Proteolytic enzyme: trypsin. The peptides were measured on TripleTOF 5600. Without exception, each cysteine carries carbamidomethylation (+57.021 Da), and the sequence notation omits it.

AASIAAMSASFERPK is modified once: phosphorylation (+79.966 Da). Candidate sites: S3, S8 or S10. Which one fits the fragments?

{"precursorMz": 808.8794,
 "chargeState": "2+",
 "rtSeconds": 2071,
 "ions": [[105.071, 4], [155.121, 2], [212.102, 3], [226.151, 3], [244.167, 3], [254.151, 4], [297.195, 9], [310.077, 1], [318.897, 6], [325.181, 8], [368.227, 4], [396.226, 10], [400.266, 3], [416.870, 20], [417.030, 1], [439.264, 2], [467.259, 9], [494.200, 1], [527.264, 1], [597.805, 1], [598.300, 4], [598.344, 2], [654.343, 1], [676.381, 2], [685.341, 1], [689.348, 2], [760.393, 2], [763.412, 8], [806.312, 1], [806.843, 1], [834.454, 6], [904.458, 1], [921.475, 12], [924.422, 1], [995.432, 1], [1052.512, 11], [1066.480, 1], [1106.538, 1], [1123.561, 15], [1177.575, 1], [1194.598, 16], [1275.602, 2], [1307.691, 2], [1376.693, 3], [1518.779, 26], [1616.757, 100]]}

The modification must be on S3, not on S8, to fit y8 at 921.475, y10 at 1123.561 and y11 at 1194.598. Evidence: y8 at 921.475, y10 at 1123.561 and y11 at 1194.598. Fits S3. Does not fit S10. The site is S3, that is, AAS[+79.9663]IAAMSASFERPK.

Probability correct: 0.99
Explained peaks:
212.102: b3-H3PO4
244.167: y2
310.077: b3
325.181: b4-H3PO4
396.226: b5-H3PO4
400.266: y3
467.259: b6-H3PO4
494.200: b5
597.805: y11++
598.300: b7-H3PO4
654.343: y12++
676.381: y5
685.341: b8-H3PO4
763.412: y6
834.454: y7
904.458: y8-NH3
921.475: y8
1052.512: y9
1106.538: y10-NH3
1123.561: y10
1177.575: y11-NH3
1194.598: y11
1275.602: b13-H3PO4
1307.691: y12
1376.693: y13-H3PO4
1616.757: parent